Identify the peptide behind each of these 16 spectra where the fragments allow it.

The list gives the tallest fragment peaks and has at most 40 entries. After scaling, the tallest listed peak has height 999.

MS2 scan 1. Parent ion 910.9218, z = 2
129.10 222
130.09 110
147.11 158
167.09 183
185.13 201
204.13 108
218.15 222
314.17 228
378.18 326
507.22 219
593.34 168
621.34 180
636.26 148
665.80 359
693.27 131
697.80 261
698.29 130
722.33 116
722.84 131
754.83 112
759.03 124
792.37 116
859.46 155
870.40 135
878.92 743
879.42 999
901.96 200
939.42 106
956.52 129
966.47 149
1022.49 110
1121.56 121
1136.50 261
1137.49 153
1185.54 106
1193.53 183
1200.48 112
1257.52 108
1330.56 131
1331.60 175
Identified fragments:
m/z 147.11: y1
m/z 218.15: y2
m/z 378.18: y3
m/z 507.22: y4
m/z 693.27: y5
m/z 939.42: y7
m/z 1200.48: y9
m/z 1257.52: y10
m/z 697.80: y11^2
m/z 185.13: b2
m/z 314.17: b3
m/z 621.34: b6
m/z 722.33: b12^2
m/z 129.10: y1-18
m/z 130.09: y1-17
m/z 1136.50: y9-64
m/z 1193.53: y10-64
m/z 665.80: y11-64^2
m/z 593.34: a6
m/z 878.92: p-64^2
m/z 879.42: p-64^2 M+1
Top hit: LAELHGNM[Oxidation]FVE[Carbamidomethyl]EC[Carbamidomethyl]AK 65%

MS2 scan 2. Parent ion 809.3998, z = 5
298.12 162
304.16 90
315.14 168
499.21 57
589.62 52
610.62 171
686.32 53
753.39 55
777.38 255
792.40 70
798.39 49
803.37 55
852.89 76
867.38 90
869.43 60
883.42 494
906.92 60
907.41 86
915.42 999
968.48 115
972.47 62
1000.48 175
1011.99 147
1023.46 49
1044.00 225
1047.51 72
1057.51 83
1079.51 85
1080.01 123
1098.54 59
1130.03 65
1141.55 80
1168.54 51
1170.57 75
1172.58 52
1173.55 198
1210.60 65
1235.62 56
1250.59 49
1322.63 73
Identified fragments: -
Top hit: no peptide assigned

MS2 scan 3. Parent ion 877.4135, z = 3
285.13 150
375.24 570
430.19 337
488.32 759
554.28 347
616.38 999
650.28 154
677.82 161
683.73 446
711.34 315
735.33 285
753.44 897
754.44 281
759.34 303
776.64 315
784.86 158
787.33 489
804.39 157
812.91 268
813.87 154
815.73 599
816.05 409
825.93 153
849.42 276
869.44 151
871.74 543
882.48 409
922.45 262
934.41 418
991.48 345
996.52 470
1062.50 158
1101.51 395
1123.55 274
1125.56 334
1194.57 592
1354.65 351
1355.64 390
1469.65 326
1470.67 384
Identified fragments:
m/z 375.24: y3
m/z 488.32: y4
m/z 616.38: y5
m/z 753.44: y6
m/z 882.48: y7
m/z 996.52: y8
m/z 1125.56: y9
m/z 1354.65: y11
m/z 677.82: y11^2
m/z 1469.65: y12
m/z 735.33: y12^2
m/z 784.86: y13^2
m/z 922.45: y15^2
m/z 650.28: b5
m/z 787.33: b6
m/z 934.41: b7
m/z 1062.50: b8
m/z 554.28: y9-18^2
m/z 759.34: a6
m/z 871.74: p-17^3
m/z 285.13: int(HF)
m/z 1470.67: y12 M+1
Top hit: [Carbamidomethyl]-ADKDYHFKVDNDENEHQLSLR 55%; else ADKDYH[Carbamidomethyl]FKVDNDENEHQLSLR 10%; else ADK[Carbamidomethyl]DYHFKVDNDENEHQLSLR 5%

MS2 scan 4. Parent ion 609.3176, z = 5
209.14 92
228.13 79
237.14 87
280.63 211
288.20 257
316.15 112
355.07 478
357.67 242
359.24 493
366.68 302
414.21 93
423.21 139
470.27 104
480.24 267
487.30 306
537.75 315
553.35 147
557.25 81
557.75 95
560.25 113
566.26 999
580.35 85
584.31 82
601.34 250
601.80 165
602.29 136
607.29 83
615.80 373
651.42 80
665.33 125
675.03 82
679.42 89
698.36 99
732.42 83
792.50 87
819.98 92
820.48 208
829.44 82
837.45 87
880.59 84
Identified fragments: -
Top hit: unassigned

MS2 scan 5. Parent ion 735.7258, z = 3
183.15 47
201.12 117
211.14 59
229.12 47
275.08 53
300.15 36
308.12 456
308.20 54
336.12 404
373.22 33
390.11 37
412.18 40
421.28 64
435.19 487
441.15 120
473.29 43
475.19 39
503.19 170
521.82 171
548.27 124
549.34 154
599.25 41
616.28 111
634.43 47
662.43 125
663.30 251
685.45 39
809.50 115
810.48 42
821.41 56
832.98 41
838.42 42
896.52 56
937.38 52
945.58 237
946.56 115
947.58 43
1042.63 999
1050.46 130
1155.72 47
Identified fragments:
m/z 945.58: y8
m/z 473.29: y8^2
m/z 1042.63: y9
m/z 521.82: y9^2
m/z 1155.72: y10
m/z 336.12: b2
m/z 435.19: b3
m/z 548.27: b4
m/z 663.30: b5
m/z 937.38: b7
m/z 1050.46: b8
m/z 308.12: a2
m/z 183.15: int(LP-28)
m/z 201.12: int(LD-28)
m/z 211.14: int(LP)
m/z 229.12: int(LD)
m/z 275.08: int(C[Carbamidomethyl]N)
m/z 308.20: int(LPP)
m/z 390.11: int(DC[Carbamidomethyl]N)
m/z 421.28: int(ILPP)
m/z 503.19: int(LDC[Carbamidomethyl]N)
m/z 549.34: int(PPLLQ)
m/z 662.43: int(PPLLQL)
Top hit: [Carbamidomethyl]-DYVLDC[Carbamidomethyl]NILPPLLQLFSK 40%

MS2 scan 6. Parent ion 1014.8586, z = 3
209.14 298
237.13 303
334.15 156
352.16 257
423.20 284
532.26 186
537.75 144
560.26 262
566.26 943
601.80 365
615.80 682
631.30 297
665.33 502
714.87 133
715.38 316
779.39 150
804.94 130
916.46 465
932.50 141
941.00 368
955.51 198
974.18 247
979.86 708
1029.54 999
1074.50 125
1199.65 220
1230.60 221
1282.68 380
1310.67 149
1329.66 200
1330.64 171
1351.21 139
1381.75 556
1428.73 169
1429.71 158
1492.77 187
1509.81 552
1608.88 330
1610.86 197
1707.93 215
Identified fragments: -
Top hit: no peptide assigned

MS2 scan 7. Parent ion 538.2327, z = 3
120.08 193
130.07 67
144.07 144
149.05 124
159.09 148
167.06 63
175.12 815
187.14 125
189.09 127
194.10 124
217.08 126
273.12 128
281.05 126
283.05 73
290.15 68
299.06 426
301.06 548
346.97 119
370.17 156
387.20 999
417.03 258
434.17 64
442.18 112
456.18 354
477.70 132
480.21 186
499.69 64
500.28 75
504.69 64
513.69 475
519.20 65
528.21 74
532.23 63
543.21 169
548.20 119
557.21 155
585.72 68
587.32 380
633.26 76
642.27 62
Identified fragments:
m/z 175.12: y1
m/z 290.15: y2
m/z 387.20: y3
m/z 194.10: y3^2
m/z 500.28: y4
m/z 587.32: y5
m/z 528.21: y8^2
m/z 585.72: y9^2
m/z 642.27: y10^2
m/z 217.08: b2
m/z 273.12: y2-17
m/z 370.17: y3-17
m/z 519.20: y8-18^2
m/z 633.26: y10-18^2
m/z 189.09: a2
m/z 532.23: p-18^3
m/z 159.09: imm(W)
Top hit: DTILDWEDSLPDR and a potassium ion in place of a proton (+37.956 Da), position not fixed by the fragments 90%

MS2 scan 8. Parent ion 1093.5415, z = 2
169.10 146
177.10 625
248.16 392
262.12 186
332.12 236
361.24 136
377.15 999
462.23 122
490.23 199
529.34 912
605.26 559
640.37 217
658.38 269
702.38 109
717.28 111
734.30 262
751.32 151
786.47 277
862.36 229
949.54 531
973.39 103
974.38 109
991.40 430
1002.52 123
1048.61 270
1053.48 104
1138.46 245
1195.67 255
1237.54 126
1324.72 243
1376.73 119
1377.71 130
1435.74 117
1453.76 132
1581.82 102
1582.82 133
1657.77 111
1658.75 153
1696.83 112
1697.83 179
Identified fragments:
m/z 248.16: y2
m/z 361.24: y3
m/z 529.34: y5
m/z 658.38: y6
m/z 786.47: y7
m/z 949.54: y8
m/z 1048.61: y9
m/z 1195.67: y10
m/z 1324.72: y11
m/z 1581.82: y13
m/z 1696.83: y14
m/z 262.12: b2
m/z 377.15: b3
m/z 490.23: b4
m/z 605.26: b5
m/z 734.30: b6
m/z 862.36: b7
m/z 991.40: b8
m/z 1138.46: b9
m/z 1237.54: b10
m/z 640.37: y6-18
m/z 1435.74: y12-17
m/z 973.39: b8-18
m/z 974.38: b8-17
m/z 177.10: a1
m/z 462.23: a4
m/z 169.10: int(PA)
m/z 1582.82: y13 M+1
m/z 1697.83: y14 M+1
Top hit: [Carbamidomethyl]-FGDLDEQEFVYKEPAITK 75%

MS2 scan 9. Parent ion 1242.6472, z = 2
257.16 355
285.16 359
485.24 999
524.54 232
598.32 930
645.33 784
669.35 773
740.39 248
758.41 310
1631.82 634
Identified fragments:
m/z 645.33: y7
m/z 758.41: y8
m/z 1631.82: y16
m/z 285.16: b2
m/z 485.24: b4
m/z 598.32: b5
m/z 669.35: b6
m/z 740.39: b7
m/z 257.16: a2
Top hit: [Carbamidomethyl]-NIAELAALSQDELTSILGNAANAK 40%

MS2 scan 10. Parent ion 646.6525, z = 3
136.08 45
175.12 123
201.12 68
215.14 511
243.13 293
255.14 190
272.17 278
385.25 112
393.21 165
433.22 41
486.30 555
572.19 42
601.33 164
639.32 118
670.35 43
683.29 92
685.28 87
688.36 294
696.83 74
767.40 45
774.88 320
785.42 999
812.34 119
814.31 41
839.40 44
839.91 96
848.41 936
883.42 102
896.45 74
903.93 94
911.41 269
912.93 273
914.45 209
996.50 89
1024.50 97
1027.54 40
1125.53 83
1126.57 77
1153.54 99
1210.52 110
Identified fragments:
m/z 175.12: y1
m/z 272.17: y2
m/z 385.25: y3
m/z 486.30: y4
m/z 601.33: y5
m/z 688.36: y6
m/z 785.42: y7
m/z 393.21: y7^2
m/z 914.45: y8
m/z 1027.54: y9
m/z 696.83: y12^2
m/z 774.88: y14^2
m/z 848.41: y15^2
m/z 912.93: y16^2
m/z 243.13: b2
m/z 683.29: b6
m/z 812.34: b7
m/z 911.41: b8
m/z 1024.50: b9
m/z 1153.54: b10
m/z 255.14: y2-17
m/z 670.35: y6-18
m/z 767.40: y7-18
m/z 896.45: y8-18
m/z 839.40: y15-18^2
m/z 839.91: y15-17^2
m/z 903.93: y16-18^2
m/z 215.14: a2
m/z 883.42: a8
m/z 996.50: a9
m/z 1125.53: a10
Top hit: IEFGVDEVIEPSDTLPR with a sodium ion in place of a proton (+21.982 Da); the site is not settled 90%

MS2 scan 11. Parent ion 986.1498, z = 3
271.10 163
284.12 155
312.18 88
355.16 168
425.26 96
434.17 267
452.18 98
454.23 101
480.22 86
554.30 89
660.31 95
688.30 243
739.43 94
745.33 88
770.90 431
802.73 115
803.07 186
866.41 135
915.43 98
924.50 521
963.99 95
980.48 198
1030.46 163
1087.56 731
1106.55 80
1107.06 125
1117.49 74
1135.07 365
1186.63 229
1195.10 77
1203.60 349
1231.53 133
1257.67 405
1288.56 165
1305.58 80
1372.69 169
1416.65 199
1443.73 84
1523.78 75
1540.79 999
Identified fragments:
m/z 312.18: y2
m/z 425.26: y3
m/z 554.30: y4
m/z 739.43: y5
m/z 924.50: y7
m/z 1087.56: y8
m/z 1186.63: y9
m/z 1257.67: y10
m/z 1372.69: y11
m/z 1443.73: y12
m/z 1540.79: y13
m/z 770.90: y13^2
m/z 963.99: y17^2
m/z 1106.55: y20^2
m/z 1135.07: y21^2
m/z 1203.60: y22^2
m/z 452.18: b4
m/z 688.30: b6
m/z 745.33: b7
m/z 915.43: b9
m/z 1030.46: b10
m/z 1117.49: b11
m/z 1231.53: b12
m/z 1288.56: b13
m/z 1416.65: b14
m/z 271.10: b3-18
m/z 434.17: b4-18
m/z 660.31: a6
m/z 980.48: p-17^3
m/z 284.12: int(PAD)
m/z 355.16: int(PADA)
m/z 454.23: int(PADAV)
m/z 1107.06: y20^2 M+1
Top hit: NSSYVHGGLDSNGKPADAVYGQK[Carbamidomethyl]EIHR 85%

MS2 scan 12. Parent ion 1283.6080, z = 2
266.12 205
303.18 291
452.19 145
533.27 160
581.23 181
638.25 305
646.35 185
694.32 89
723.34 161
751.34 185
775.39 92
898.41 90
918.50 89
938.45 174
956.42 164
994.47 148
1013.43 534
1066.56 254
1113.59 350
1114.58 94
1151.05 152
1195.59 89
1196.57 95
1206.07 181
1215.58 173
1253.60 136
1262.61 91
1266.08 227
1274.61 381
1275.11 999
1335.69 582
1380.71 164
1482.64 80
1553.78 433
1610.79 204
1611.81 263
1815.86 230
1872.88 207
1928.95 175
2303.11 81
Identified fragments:
m/z 303.18: y2
m/z 533.27: y4
m/z 646.35: y5
m/z 775.39: y6
m/z 938.45: y7
m/z 1066.56: y8
m/z 1195.59: y9
m/z 1553.78: y12
m/z 1815.86: y14
m/z 1928.95: y15
m/z 1151.05: y18^2
m/z 266.12: b2
m/z 452.19: b3
m/z 638.25: b5
m/z 751.34: b6
m/z 898.41: b7
m/z 1013.43: b8
m/z 1206.07: y19-18^2
m/z 1482.64: b12-18
m/z 723.34: a6
m/z 1274.61: p-18^2
m/z 1275.11: p-17^2
Top hit: HQE[Carbamidomethyl]GEIFDTEKEKYEITEQR 50%; else HQEGE[Carbamidomethyl]IFDTEKEKYEITEQR 15%; else [Carbamidomethyl]-HQEGEIFDTEKEKYEITEQR 5%

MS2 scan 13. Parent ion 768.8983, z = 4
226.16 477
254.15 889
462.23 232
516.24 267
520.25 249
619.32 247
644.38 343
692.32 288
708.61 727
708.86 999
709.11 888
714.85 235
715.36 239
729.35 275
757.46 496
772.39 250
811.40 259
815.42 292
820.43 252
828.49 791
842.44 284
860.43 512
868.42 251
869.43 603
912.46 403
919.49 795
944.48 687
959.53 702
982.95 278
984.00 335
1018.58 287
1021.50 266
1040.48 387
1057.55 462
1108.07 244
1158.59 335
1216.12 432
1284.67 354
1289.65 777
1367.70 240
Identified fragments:
m/z 644.38: y5
m/z 757.46: y6
m/z 828.49: y7
m/z 959.53: y8
m/z 919.49: y16^2
m/z 984.00: y17^2
m/z 1057.55: y18^2
m/z 1108.07: y19^2
m/z 1158.59: y20^2
m/z 1216.12: y21^2
m/z 1289.65: y22^2
Top hit: [Formyl]-GLAPKFDTTFESARPTQTHMALVQLER 65%; else GLAPK[Formyl]FDTTFESARPTQTHMALVQLER 20%

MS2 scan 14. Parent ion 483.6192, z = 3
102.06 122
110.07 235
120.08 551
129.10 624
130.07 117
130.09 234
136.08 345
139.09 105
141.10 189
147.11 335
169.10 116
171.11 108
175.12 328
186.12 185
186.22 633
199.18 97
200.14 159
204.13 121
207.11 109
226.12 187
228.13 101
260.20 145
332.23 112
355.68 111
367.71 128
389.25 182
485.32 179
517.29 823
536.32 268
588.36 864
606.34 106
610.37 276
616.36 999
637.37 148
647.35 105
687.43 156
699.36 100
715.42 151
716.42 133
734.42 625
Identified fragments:
m/z 147.11: y1
m/z 332.23: y2
m/z 389.25: y3
m/z 536.32: y4
m/z 637.37: y5
m/z 734.42: y6
m/z 367.71: y6^2
m/z 517.29: b4
m/z 616.36: b5
m/z 715.42: b6
m/z 129.10: y1-18
m/z 130.09: y1-17
m/z 588.36: a5
m/z 687.43: a6
m/z 120.08: imm(F)
Top hit: RFVNVVPTFGK[Carbamidomethyl]K 75%

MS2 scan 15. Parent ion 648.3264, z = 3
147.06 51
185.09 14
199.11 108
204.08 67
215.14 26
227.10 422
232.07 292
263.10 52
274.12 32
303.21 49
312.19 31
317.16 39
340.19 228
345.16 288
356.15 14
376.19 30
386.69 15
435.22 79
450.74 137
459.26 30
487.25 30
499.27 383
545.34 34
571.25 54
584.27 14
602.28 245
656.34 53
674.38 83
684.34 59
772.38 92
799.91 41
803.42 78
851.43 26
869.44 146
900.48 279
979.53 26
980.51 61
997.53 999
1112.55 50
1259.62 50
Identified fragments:
m/z 303.21: y2
m/z 545.34: y4
m/z 674.38: y5
m/z 803.42: y6
m/z 900.48: y7
m/z 450.74: y7^2
m/z 997.53: y8
m/z 499.27: y8^2
m/z 1112.55: y9
m/z 1259.62: y10
m/z 799.91: y13^2
m/z 232.07: b2
m/z 345.16: b3
m/z 571.25: b5
m/z 684.34: b6
m/z 980.51: y8-17
m/z 147.06: a1
m/z 204.08: a2
m/z 317.16: a3
m/z 656.34: a6
m/z 199.11: int(PE-28)
m/z 227.10: int(PE)
m/z 263.10: int(FD)
m/z 340.19: int(LPE)
m/z 356.15: int(PEE)
m/z 376.19: int(IFD)
m/z 487.25: int(PEIF)
m/z 602.28: int(PEIFD)
Top hit: C[Propionamide]GLPEIFDPPEELERK 75%

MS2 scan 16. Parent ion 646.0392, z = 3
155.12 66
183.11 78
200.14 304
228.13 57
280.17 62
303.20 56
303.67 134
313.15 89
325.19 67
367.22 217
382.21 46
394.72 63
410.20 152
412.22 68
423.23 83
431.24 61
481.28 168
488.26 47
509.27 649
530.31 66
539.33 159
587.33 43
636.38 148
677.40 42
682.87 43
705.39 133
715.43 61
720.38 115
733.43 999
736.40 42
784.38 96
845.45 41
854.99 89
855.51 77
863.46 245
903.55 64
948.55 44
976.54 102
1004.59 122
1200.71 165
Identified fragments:
m/z 539.33: y4
m/z 636.38: y5
m/z 733.43: y6
m/z 367.22: y6^2
m/z 1004.59: y9
m/z 1200.71: y11
m/z 854.99: y17^2
m/z 228.13: b2
m/z 325.19: b3
m/z 509.27: b5
m/z 736.40: b8
m/z 677.40: y13-17^2
m/z 200.14: a2
m/z 481.28: a5
m/z 313.15: int(PSGA)
m/z 410.20: int(PPSGA)
m/z 412.22: int(PSGAV)
m/z 488.26: int(PPH[Carbamidomethyl]V)
m/z 587.33: int(PPH[Carbamidomethyl]VV)
Top hit: NLPPSGAVPVTGIPPH[Carbamidomethyl]VVK 35%; else NLPPSGAVPVTGIPPHVVK[Carbamidomethyl] 30%

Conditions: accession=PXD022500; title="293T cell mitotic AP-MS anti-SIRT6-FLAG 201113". The biological material was derived from Homo sapiens. The study asks how SIRT6 and the anaphase-promoting complex (APC/C) regulate each other during mitosis. HEK293T cells stably expressing FLAG-tagged SIRT6 or an empty vector were arrested in mitosis with paclitaxel, and anti-FLAG immunoprecipitates were analysed by affinity purification mass spectrometry to find SIRT6 interaction partners. Recorded for this sample: strain: HEK293T; material: cells; treatment: paclitaxel (mitotic arrest); time: mitosis; medium: DMEM with 10% fetal bovine serum; extract: anti-FLAG immunoprecipitation, in-gel digest. Enzyme: trypsin. Fragmentation by HCD; spectra measured on Q Exactive HF.